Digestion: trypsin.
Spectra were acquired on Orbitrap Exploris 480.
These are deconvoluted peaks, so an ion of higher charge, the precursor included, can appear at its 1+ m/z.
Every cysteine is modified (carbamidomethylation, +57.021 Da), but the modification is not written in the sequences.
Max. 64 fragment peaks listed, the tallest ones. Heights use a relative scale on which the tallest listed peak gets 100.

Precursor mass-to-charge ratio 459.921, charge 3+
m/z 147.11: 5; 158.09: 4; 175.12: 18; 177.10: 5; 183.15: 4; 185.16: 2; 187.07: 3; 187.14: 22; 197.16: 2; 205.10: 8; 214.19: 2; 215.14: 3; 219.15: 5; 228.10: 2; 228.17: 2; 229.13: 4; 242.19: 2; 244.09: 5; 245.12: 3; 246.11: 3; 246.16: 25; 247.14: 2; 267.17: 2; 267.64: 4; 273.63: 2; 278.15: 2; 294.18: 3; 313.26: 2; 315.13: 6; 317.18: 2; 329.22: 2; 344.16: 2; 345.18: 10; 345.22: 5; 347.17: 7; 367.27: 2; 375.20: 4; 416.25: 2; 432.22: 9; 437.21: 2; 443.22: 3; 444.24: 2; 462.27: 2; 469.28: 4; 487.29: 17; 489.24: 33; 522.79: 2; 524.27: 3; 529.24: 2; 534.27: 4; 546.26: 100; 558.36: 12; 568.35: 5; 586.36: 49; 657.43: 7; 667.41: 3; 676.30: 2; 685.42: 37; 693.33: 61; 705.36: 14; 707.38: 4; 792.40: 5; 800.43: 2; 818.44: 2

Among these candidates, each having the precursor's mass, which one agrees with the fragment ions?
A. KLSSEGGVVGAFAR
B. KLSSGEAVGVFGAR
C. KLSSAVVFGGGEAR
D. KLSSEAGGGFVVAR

The peptide is KLSSAVVFGGGEAR (C). b and y ions matched to peaks: 5 for A, 5 for B, 17 for C and 6 for D.

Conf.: 99%
Peaks accounted for: 175.12 y1, 246.16 y2, 375.20 y3, 432.22 y4, 489.24 y5, 245.12 y5^2, 546.26 y6, 273.63 y6^2, 693.33 y7, 347.17 y7^2, 792.40 y8, 242.19 b2, 329.22 b3, 416.25 b4, 487.29 b5, 586.36 b6, 685.42 b7, 158.09 y1-17, 229.13 y2-17, 529.24 y6-17, 676.30 y7-17, 469.28 b5-18, 568.35 b6-18, 667.41 b7-18, 214.19 a2, 558.36 a6, 657.43 a7, 177.10 internal FG-28, 187.07 internal GE, 205.10 internal FG, 219.15 internal VF-28, 228.10 internal SSA-18, 244.09 internal GGE, 246.11 internal SSA, 247.14 internal VF, 315.13 internal GGEA, 345.18 internal SSAV